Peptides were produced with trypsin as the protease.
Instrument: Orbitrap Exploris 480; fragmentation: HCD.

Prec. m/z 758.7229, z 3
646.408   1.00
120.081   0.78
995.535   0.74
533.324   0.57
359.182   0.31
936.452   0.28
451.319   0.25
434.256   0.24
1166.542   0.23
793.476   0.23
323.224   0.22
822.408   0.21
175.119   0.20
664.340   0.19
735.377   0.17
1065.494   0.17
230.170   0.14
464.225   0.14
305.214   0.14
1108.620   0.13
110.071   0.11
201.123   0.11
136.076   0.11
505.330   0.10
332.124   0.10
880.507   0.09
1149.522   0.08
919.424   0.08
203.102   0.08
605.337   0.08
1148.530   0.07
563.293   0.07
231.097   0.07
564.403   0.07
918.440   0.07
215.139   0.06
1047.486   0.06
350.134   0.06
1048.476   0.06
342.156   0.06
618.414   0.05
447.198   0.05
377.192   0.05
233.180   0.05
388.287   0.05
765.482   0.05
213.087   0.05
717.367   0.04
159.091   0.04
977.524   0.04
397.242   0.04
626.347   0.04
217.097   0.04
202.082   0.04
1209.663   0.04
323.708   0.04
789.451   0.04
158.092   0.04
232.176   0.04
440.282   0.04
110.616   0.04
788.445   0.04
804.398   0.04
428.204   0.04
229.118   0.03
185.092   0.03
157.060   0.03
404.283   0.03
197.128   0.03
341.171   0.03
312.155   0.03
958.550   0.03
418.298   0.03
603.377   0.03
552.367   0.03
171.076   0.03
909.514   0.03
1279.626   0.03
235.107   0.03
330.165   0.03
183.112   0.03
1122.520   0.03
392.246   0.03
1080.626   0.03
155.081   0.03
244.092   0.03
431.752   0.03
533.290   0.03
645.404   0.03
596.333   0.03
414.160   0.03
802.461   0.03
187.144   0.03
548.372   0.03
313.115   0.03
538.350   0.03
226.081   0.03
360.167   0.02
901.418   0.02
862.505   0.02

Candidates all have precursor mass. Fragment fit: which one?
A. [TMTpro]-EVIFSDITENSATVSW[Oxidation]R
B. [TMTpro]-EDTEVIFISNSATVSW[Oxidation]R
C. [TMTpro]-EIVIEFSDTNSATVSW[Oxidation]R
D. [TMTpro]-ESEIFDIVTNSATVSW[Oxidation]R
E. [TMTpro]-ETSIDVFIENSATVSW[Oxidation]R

The answer is [TMTpro]-EVIFSDITENSATVSW[Oxidation]R, option A. The counts of b and y ions that match are 19 for A, 9 for B, 10 for C, 9 for D and 11 for E.

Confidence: 90%
Peak annotations:
120.081 → Imm-F
158.092 → y1-NH3
159.091 → Imm-W
175.119 → y1
183.112 → internal-TV-H2O
187.144 → internal-IT-CO
197.128 → internal-IT-H2O
201.123 → internal-TV
202.082 → internal-NS
203.102 → internal-TE-CO
213.087 → internal-TE-H2O
215.139 → internal-IT
217.097 → internal-FS-H2O
226.081 → internal-EN-H2O
229.118 → internal-DI
231.097 → internal-TE
235.107 → internal-FS
244.092 → internal-EN
305.214 → whole tag
312.155 → internal-DIT-H2O
330.165 → internal-DIT
332.124 → internal-FSD-H2O
350.134 → internal-FSD
359.182 → y2-H2O
360.167 → y2-NH3
377.192 → y2
434.256 → b1
447.198 → y3-NH3
464.225 → y3
505.330 → a2
533.324 → b2
563.293 → y4
618.414 → a3
646.408 → b3
664.340 → y5
717.367 → y6-H2O
735.377 → y6
765.482 → a4
793.476 → b4
804.398 → y7-H2O
822.408 → y7
862.505 → b5-H2O
880.507 → b5
918.440 → y8-H2O
919.424 → y8-NH3
936.452 → y8
977.524 → b6-H2O
995.535 → b6
1047.486 → y9-H2O
1048.476 → y9-NH3
1065.494 → y9
1080.626 → a7
1108.620 → b7
1148.530 → y10-H2O
1149.522 → y10-NH3
1166.542 → y10
1209.663 → b8
1279.626 → y11